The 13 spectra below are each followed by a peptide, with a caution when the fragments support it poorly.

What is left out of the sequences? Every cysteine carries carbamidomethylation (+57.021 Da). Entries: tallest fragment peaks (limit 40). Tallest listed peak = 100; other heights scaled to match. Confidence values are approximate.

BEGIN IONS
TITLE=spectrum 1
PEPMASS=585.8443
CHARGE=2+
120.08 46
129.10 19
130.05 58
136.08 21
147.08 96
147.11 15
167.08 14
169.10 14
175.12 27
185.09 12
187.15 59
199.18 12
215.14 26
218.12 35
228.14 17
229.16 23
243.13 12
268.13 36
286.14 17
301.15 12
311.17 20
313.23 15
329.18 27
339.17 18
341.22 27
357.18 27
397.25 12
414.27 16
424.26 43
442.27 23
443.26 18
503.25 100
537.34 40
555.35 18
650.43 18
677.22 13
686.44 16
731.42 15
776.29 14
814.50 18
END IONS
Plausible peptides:
  TLGGILLPSTAQ (confidence 99%)
Fragment assignments:
130.05 y1-NH3
147.08 y1
167.08 internal-PS-H2O
185.09 internal-PS
187.15 a2
215.14 b2
218.12 y2
228.14 internal-LGG
268.13 internal-PST-H2O
286.14 internal-PST
301.15 y3-H2O
311.17 b4-H2O
329.18 b4
341.22 internal-LGGI
357.18 internal-PSTA
414.27 a5
424.26 b5-H2O
442.27 b5
503.25 y5
537.34 b6-H2O
555.35 b6
650.43 b7-H2O

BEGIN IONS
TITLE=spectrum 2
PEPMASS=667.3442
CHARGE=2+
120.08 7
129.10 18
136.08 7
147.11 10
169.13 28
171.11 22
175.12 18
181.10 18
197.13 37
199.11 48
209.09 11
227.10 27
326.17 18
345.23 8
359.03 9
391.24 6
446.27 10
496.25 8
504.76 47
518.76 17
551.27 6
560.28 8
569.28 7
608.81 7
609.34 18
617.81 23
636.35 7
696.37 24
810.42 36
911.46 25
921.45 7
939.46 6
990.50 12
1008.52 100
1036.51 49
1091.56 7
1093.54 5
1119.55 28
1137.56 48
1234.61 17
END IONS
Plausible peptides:
  VPT[+27.9949]PTNSYTGIR (confidence 90%)
Fragment assignments:
136.08 immonium Y
169.13 a2
171.11 internal-GI
175.12 y1
181.10 internal-PT-H2O
197.13 b2
199.11 internal-PT
209.09 internal-PT[+27.9949]-H2O
227.10 internal-PT[+27.9949]
326.17 b3
345.23 y3
446.27 y4
496.25 y9-NH3++
504.76 y9++
560.28 y10-H2O++
569.28 y10++
608.81 y11-H2O++
609.34 y5
617.81 y11++
696.37 y6
810.42 y7
911.46 y8
990.50 y9-H2O
1008.52 y9
1119.55 y10-H2O
1137.56 y10
1234.61 y11

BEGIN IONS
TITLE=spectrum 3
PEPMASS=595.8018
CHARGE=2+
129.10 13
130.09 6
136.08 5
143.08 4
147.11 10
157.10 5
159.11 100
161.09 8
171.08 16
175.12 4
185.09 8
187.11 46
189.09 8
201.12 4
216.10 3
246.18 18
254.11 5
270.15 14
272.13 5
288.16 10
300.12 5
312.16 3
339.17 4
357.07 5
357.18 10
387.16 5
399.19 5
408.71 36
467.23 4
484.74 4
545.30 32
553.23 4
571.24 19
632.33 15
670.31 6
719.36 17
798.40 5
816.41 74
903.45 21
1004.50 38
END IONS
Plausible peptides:
  SVTSPSSPSDVK (confidence 99%)
Fragment assignments:
129.10 y1-H2O
130.09 y1-NH3
147.11 y1
157.10 internal-SP-CO
159.11 a2
161.09 internal-TS-CO
171.08 internal-TS-H2O
185.09 internal-SP
187.11 b2
189.09 internal-TS
201.12 internal-VT
246.18 y2
254.11 internal-SPS-H2O
270.15 b3-H2O
272.13 internal-SPS
288.16 b3
300.12 internal-PSD
357.18 b4-H2O
387.16 internal-SPSD
399.19 internal-PSDV
408.71 y8++
545.30 y5
571.24 internal-PSSPSD
632.33 y6
719.36 y7
798.40 y8-H2O
816.41 y8
903.45 y9
1004.50 y10

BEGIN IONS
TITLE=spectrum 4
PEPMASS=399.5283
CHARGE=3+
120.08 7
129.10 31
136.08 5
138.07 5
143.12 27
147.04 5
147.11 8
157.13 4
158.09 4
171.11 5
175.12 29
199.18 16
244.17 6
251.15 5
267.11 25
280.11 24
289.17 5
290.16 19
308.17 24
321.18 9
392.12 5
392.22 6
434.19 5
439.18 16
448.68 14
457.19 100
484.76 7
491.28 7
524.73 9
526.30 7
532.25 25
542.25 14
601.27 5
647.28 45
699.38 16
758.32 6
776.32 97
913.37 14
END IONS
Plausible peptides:
  LGIHEDS[+27.9949]QNR (confidence 85%)
Fragment assignments:
143.12 a2
158.09 y1-NH3
171.11 b2
175.12 y1
251.15 internal-IH
267.11 internal-HE
289.17 y2
308.17 internal-GIH
448.68 y7-NH3++
457.19 y7++
532.25 y4
542.25 y9++
647.28 y5
758.32 y6-H2O
776.32 y6
913.37 y7

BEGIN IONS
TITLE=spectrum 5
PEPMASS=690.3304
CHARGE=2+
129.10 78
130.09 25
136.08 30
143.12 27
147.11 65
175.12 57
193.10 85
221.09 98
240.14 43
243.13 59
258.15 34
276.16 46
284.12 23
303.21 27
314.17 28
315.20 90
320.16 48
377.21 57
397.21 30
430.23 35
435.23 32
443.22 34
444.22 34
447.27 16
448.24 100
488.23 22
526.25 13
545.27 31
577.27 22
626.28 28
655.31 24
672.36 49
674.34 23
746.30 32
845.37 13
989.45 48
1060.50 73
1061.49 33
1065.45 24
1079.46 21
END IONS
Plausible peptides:
  GYVAS[+27.9949]NSKDDPAK (confidence 50%)
  GYVASNS[+27.9949]KDDPAK (confidence 35%)
Positional isomers that this scan does not fully resolve.
Fragment assignments (first sequence):
129.10 y1-H2O
130.09 y1-NH3
136.08 immonium Y
147.11 y1
193.10 a2
221.09 b2
284.12 internal-DPA
315.20 y3
320.16 b3
430.23 y4
545.27 y5
989.45 y9
1060.50 y10
1065.45 b10

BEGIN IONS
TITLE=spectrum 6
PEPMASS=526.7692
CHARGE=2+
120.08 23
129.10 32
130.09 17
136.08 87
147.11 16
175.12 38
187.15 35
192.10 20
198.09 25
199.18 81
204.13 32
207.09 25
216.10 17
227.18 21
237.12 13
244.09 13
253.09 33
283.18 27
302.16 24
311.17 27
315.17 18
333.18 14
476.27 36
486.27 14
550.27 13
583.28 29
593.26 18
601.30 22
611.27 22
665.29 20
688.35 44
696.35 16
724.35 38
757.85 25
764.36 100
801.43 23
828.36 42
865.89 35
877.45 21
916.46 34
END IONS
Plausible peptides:
  GGTLIS[+27.9949]YEGK (confidence 85%)
Fragment assignments:
129.10 y1-H2O
130.09 y1-NH3
136.08 immonium Y
147.11 y1
198.09 b3-H2O
204.13 y2
216.10 b3
311.17 b4-H2O
315.17 y3-H2O
333.18 y3
593.26 y5-H2O
611.27 y5
724.35 y6

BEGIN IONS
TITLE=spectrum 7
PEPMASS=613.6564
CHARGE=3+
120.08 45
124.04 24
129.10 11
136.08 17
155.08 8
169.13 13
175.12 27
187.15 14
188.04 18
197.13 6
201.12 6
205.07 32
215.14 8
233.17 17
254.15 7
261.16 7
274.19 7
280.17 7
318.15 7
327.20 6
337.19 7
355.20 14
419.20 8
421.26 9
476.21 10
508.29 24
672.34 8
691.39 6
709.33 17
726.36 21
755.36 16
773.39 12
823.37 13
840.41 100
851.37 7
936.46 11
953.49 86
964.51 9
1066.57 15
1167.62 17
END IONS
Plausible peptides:
  GM[+15.9949]LTGPVTILNW[+31.9898]SFVR (confidence 90%)
Fragment assignments:
120.08 immonium F
155.08 internal-GP
169.13 internal-PV-CO
175.12 y1
187.15 internal-LT-CO
197.13 internal-PV
201.12 internal-VT
205.07 b2
215.14 internal-LT
254.15 b3-CH4SO
274.19 y2
318.15 b3
355.20 b4-CH4SO
419.20 b4
421.26 y3
476.21 b5
508.29 y4
672.34 b7
709.33 y5-NH3
726.36 y5
773.39 b8
823.37 y6-NH3
840.41 y6
936.46 y7-NH3
953.49 y7
1066.57 y8
1167.62 y9

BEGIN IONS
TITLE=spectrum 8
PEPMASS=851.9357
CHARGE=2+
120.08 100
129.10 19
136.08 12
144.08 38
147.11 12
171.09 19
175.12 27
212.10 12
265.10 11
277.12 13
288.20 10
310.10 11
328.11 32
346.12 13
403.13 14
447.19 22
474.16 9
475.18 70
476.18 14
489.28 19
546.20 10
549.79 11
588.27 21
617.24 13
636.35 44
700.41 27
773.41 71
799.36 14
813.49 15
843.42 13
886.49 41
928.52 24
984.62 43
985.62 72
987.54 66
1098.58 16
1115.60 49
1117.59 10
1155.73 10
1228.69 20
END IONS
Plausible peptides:
  [-18.0106]-ESEFLQTLHFNSLR (confidence 75%)
Fragment assignments:
120.08 immonium F
175.12 y1
277.12 internal-EF
288.20 y2
310.10 b3-H2O
328.11 b3
447.19 a4
475.18 b4
489.28 y4
549.79 y9-NH3++
588.27 b5
636.35 y5
773.41 y6
799.36 b7-H2O
843.42 precursor-NH3++
886.49 y7
987.54 y8
1098.58 y9-NH3
1115.60 y9
1228.69 y10

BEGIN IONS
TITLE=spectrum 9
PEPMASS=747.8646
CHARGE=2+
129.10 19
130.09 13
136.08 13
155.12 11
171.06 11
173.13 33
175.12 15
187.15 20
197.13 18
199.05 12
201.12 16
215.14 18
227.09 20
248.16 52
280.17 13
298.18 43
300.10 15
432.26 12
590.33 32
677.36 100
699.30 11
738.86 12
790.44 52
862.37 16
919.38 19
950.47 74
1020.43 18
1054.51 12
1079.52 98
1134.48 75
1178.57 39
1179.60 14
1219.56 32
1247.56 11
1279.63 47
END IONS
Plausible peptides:
  M[+15.9949]PT[-18.0106]LEEYGTNLTK (confidence 40%)
  M[+15.9949]PTLEE[-18.0106]YGTNLTK (confidence 10%)
  M[+15.9949]PTLE[-18.0106]EYGTNLTK (confidence 10%)
  M[+15.9949]PTLEEYGT[-18.0106]NLTK (confidence 5%)
Positional isomers that this scan does not fully resolve.
Fragment assignments (first sequence):
129.10 y1-H2O
130.09 y1-NH3
136.08 immonium Y
227.09 b2-H2O
248.16 y2
699.30 b6
738.86 precursor-H2O++
862.37 b7
919.38 b8
1020.43 b9
1054.51 y9
1134.48 b10
1219.56 a11
1247.56 b11

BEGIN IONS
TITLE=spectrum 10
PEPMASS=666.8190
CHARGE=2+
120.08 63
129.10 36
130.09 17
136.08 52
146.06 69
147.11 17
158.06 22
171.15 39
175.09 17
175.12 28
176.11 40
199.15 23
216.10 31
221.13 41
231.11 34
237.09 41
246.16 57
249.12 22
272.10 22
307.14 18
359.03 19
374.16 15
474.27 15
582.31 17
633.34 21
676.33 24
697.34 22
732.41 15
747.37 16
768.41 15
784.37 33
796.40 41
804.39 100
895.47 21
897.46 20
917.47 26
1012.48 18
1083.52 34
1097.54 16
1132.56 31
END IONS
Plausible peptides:
  FTADLSDKFCK as its M+1 isotope (confidence 90%)
Fragment assignments:
120.08 immonium F
129.10 y1-H2O
130.09 y1-NH3
147.11 y1
221.13 a2
231.11 b2-H2O
249.12 b2
307.14 y2
582.31 y4
697.34 y5
784.37 y6
897.46 y7
1012.48 y8
1083.52 y9

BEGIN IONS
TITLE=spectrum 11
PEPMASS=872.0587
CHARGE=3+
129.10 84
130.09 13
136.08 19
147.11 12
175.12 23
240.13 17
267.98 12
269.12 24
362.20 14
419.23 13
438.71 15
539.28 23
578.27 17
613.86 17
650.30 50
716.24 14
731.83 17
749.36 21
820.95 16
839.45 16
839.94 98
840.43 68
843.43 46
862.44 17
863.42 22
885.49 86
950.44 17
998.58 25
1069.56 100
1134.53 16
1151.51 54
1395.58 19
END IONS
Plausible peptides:
  IQHCLSHVEGDADECLVCAGTNK as its M+1 isotope (confidence 90%)
Fragment assignments:
129.10 y1-H2O
130.09 y1-NH3
147.11 y1
362.20 y3
419.23 y4
438.71 b7++
650.30 y6
731.83 b13++
749.36 y7
862.44 y8
1151.51 y10

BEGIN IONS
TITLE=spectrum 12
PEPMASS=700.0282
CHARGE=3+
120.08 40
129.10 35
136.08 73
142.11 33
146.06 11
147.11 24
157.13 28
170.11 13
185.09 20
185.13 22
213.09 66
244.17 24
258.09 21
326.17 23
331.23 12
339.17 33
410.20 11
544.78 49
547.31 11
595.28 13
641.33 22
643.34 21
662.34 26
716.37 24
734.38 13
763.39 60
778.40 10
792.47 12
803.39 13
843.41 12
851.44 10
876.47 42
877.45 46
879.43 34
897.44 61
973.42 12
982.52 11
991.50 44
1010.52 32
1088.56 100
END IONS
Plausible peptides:
  KFETLS[+27.9949]YLPDLTDSELAK (confidence 60%)
  KFET[+27.9949]LSYLPDLTDSELAK (confidence 20%)
  [+27.9949]-KFETLSYLPDLTDSELAK (confidence 5%)
Positional isomers that this scan does not fully resolve.
Fragment assignments (first sequence):
120.08 immonium F
129.10 y1-H2O
136.08 immonium Y
147.11 y1
157.13 internal-LA-CO
185.09 internal-PD-CO
185.13 internal-LA
213.09 internal-PD
326.17 internal-LPD
331.23 y3
544.78 y10++
547.31 y5
662.34 y6
716.37 b6-H2O
734.38 b6
763.39 y7
876.47 y8
879.43 b7-H2O
897.44 b7
991.50 y9
1010.52 b8
1088.56 y10

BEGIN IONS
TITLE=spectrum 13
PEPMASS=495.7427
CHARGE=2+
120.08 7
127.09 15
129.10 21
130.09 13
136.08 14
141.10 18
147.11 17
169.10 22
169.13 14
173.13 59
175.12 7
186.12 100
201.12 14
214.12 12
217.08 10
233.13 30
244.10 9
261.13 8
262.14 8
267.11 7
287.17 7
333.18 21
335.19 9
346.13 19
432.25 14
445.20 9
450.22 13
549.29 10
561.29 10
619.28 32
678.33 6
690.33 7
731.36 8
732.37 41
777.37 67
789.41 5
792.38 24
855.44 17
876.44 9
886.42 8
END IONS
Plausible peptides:
  NVSEEVAS[+27.9949]K (confidence 90%)
Fragment assignments:
129.10 y1-H2O
130.09 y1-NH3
147.11 y1
186.12 a2
214.12 b2
262.14 y2
333.18 y3
346.13 internal-SEE
432.25 y4
445.20 internal-VSEE
561.29 y5
690.33 y6
777.37 y7
876.44 y8

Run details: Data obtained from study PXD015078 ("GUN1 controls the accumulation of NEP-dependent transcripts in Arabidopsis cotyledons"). In terms of species, the sample is from Arabidopsis thaliana. Proteolytic enzyme: trypsin. The experiment used Q Exactive as its mass spectrometer.